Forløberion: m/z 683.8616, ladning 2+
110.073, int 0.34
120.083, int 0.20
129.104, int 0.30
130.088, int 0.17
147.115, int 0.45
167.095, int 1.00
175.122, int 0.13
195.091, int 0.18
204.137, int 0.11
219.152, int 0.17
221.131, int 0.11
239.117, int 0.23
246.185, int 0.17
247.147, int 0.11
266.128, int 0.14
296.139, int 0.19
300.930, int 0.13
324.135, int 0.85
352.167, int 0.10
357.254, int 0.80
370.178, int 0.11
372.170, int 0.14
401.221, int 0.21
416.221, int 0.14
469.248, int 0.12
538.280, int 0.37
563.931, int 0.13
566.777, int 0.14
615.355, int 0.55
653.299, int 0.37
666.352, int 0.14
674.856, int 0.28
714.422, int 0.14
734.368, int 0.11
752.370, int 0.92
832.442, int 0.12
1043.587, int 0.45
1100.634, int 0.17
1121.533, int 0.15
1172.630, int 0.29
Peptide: H[Carbamidomethyl]ESLEVPASNVK
Confidence in the match: medium
Close rivals: [Carbamidomethyl]-HESLEVPASNVK [very low]
The peaks do not settle the modification site.
Protein match: Small ribosomal subunit protein uS8 (rpsH, A0A1D2LJB2)
Annotation for the first candidate: y1 = 147.115, y2 = 246.185, y6 = 615.355, y7 = 714.422, y10 = 1043.587, y11 = 1172.630, b2 = 324.135, b5 = 653.299, b6 = 752.370, b10 = 1121.533, y1-H2O = 129.104, y1-NH3 = 130.088, a1 = 167.095, a2 = 296.139, precursor-H2O 2+ = 674.856, internal PASN = 370.178, internal PASNV = 469.248, immonium H = 110.073

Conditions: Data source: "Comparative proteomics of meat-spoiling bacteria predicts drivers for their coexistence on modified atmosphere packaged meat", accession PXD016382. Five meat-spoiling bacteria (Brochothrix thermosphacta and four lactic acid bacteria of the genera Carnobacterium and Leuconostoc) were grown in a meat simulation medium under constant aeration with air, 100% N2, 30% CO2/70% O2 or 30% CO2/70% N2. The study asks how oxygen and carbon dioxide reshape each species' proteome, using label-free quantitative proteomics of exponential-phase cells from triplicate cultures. Recorded for this sample: material: bacterial cells; medium: meat simulation medium; time: exponential growth phase. The proteins had been digested by trypsin. Recorded with HCD fragmentation (instrument: Q Exactive HF-X).